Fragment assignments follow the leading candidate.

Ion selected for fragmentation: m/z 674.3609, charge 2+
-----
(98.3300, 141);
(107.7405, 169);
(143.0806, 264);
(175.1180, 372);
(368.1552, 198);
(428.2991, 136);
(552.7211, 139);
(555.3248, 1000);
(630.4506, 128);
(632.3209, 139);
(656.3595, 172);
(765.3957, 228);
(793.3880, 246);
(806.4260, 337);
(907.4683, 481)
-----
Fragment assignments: 175.1180 y1 +R; 555.3248 y5; 806.4260 y8 +GGH; 907.4683 y9 +T; 143.0806 b2 +AA; 793.3880 b10; 765.3957 a10
Best hit: AAAGGLTGGHPPSVR
Confidence: high
Elemental formula: C57H94N20O18 | Precursor mass error: +1.3 ppm | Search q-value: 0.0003 | Taxon: Aspergillus brasiliensis

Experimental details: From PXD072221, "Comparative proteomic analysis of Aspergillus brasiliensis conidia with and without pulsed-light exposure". Sample origin: Aspergillus brasiliensis CBS 101740. Sample conditions: strain: CBS 101740; material: conidia; treatment: pulsed light; dose: 1.24 J/cm2. Digestion protease: trypsin. Instrument = Q Exactive HF.